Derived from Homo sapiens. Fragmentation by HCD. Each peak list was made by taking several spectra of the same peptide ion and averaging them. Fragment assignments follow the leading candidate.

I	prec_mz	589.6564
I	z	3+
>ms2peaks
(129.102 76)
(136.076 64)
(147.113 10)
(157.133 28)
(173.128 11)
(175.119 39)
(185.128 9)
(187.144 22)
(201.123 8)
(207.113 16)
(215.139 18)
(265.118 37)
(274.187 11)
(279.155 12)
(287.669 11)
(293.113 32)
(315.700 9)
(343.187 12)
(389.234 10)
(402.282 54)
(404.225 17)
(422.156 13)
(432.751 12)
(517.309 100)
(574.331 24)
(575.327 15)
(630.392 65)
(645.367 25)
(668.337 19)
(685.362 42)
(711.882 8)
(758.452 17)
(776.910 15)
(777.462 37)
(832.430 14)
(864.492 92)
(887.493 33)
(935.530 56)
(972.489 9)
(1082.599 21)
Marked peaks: y4 = 517.309; y7 = 864.492; y5 = 630.392; y8 = 935.530; y3 = 402.282; b6 = 685.362; y1 = 175.119; y6 = 777.462; y9 = 1082.599; b6-17 = 668.337; b7 = 832.430; b5(2+) = 279.155; y7(2+) = 432.751; b6(2+) = 343.187; y2 = 274.187; int(SL-28) = 173.128; y6(2+) = 389.234; y5(2+) = 315.700; b9-18 = 972.489; int(SL) = 201.123
First choice: KSLNNQFASFIDKVR (very high, 99%)
Theoretical neutral mass: 1765.9475 Da
Share of listed intensity explained: 56%
Cleavages seen: 10 of 14
Source protein: Keratin, type II cytoskeletal 1 (KRT1, P04264)
Residues: 185-199
Protein's organism: Homo sapiens